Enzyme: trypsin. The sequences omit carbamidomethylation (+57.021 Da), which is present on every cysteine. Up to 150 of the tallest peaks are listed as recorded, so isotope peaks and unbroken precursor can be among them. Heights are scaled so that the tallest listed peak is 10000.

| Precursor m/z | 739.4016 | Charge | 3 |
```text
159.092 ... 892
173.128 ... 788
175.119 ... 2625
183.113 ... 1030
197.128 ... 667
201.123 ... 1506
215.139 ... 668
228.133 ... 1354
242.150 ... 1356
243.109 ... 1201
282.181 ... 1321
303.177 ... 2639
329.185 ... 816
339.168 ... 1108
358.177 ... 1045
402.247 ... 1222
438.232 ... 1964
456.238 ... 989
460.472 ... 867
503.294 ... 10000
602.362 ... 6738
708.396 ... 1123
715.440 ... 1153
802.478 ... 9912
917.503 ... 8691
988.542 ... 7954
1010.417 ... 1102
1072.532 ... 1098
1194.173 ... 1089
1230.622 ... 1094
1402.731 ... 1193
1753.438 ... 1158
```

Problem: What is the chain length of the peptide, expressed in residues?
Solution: Its length is 22 residues.

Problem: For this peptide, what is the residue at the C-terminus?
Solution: Residue: arginine (R).

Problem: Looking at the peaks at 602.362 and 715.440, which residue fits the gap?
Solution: A difference of 113.078 is observed; it matches leucine or isoleucine (L/I), residue mass 113.084.

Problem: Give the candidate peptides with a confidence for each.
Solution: SSVTVGALVTANQADSLVTVQR
Confidence in the match: firm

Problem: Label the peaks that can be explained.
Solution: 503.29 (y4); 802.48 (y7); 917.50 (y8); 988.54 (y9); 602.36 (y5); 303.18 (y2); 175.12 (y1); 201.12 (internal-VT); 242.15 (internal-GAL); 228.13 (internal-VQ); 402.25 (y3); 243.11 (internal-NQ); 1402.73 (y13); 715.44 (y6); 183.11 (internal-VT-H2O); 173.13 (internal-VT-CO)

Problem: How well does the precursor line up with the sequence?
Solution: Expected m/z 739.4009; deviation +1.0 ppm.

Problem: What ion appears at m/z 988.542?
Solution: The peak at m/z 988.542 is assigned to y9, which represents the last 9 residues (ADSLVTVQR), charge 1+.

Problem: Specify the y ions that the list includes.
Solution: y1, y2, y3, y4, y5, y6, y7, y8, y9 and y13.